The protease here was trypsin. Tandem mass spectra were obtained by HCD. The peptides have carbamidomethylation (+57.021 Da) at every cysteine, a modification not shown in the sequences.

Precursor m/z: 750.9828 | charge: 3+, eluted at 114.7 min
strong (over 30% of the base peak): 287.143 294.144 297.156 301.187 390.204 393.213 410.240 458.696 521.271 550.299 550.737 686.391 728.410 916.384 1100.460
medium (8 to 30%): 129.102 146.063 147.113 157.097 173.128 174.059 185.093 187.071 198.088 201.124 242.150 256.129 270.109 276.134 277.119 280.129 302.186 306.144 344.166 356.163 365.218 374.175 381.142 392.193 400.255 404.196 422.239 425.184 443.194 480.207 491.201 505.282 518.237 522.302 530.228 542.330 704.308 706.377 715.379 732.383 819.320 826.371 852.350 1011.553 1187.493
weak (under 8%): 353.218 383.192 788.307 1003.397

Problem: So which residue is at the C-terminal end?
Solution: K (lysine).

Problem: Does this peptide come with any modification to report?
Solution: Yes. On the peptide: acetylation on the N-terminus.

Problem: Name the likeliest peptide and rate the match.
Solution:
#1 [+42.0106]-MLSSSPASCTSPSPDGENPCK (0.99)

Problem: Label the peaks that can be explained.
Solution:
129.102	y1-H2O
146.063	a1
147.113	y1
174.059	b1
256.129	internal SPA
270.109	internal PDG
287.143	b2
356.163	b3-H2O
374.175	b3
404.196	y3
443.194	b4-H2O
458.696	y8^2+
518.237	y4
530.228	b5-H2O
550.737	y10^2+
704.308	y6
819.320	y7
852.350	y16^2+
916.384	y8
1003.397	y9
1100.460	y10
1187.493	y11